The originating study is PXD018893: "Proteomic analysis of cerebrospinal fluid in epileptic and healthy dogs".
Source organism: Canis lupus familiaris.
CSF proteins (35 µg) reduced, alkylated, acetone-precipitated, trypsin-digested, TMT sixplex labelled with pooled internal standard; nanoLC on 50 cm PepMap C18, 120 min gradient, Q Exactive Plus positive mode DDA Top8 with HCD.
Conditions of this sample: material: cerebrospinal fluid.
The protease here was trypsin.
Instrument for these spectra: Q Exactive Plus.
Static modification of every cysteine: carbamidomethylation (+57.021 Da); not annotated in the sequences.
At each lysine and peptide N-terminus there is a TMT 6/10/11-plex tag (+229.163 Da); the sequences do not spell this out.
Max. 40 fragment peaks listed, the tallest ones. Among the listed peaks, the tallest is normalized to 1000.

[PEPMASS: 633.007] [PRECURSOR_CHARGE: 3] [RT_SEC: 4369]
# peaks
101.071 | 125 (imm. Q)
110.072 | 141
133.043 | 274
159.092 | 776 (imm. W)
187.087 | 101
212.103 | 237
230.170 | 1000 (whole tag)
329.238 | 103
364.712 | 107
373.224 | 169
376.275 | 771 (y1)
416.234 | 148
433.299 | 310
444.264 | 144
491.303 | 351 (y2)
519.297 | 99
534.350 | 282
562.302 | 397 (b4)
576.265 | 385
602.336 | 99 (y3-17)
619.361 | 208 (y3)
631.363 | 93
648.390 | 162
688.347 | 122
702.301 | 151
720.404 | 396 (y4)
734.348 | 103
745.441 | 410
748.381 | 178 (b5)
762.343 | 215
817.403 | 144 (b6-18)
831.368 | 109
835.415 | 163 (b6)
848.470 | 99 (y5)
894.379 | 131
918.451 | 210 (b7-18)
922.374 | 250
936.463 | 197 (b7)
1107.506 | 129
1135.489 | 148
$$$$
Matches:
#1 STGSWSTLQTQDK (0.99)
Modified residues: only the fixed ones; Chemical formula: C76[13C]8H135N19[15N]2O28; Theoretical neutral mass: 1895.9995 Da; Bond coverage: 9 of 12; From protein: Complement factor B (CFB, A0A8C0RS56); Observed mass: 1895.999 Da